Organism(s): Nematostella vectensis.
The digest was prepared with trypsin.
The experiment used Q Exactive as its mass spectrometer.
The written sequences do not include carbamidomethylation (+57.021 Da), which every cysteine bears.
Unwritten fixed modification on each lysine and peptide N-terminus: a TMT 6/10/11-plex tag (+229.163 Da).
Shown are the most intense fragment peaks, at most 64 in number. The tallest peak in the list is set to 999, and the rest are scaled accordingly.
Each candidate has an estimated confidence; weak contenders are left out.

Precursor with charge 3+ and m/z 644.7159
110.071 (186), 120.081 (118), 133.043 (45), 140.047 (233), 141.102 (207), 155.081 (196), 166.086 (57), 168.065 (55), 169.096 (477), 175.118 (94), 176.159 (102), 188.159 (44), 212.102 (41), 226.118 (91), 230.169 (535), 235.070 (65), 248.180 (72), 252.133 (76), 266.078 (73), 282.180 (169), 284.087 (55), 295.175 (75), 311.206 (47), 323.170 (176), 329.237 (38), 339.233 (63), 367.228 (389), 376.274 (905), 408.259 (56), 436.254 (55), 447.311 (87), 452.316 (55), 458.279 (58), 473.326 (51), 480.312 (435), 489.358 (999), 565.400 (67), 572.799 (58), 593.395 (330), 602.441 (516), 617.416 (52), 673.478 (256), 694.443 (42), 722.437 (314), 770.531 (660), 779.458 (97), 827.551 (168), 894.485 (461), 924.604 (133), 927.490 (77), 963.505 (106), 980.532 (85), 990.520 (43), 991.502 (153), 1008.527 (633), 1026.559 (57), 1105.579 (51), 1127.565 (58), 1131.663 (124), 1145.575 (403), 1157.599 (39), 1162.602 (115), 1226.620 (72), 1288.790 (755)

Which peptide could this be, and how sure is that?
#1 HLLEGDNPGPAIIK - confident, 99%

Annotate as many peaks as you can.
ion	m/z
imm. H	110.071
int(PA-CO)	141.102
int(PG)	155.081
int(PA)	169.096
int(NP)	212.102
int(GPA)	226.118
whole tag	230.169
int(PGP)	252.133
int(PAI)	282.180
int(PGPA)	323.170
a1	339.233
b1	367.228
y1	376.274
int(PGPAI)	436.254
a2	452.316
b2	480.312
y2	489.358
a3	565.400
b9-H2O++	572.799
b3	593.395
y3	602.441
y4	673.478
a4	694.443
b4	722.437
y5	770.531
b5	779.458
y6	827.551
b6	894.485
y7	924.604
a7	980.532
b7-H2O	990.520
b7-NH3	991.502
b7	1008.527
b8	1105.579
b9-NH3	1145.575
b9	1162.602

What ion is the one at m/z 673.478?
Ion: y4. m/z: 673.478. Corresponds to the last 4 residues (AIIK), charge 1+.

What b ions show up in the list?
b1, b2, b3, b4, b5, b6, b7, b8 and b9.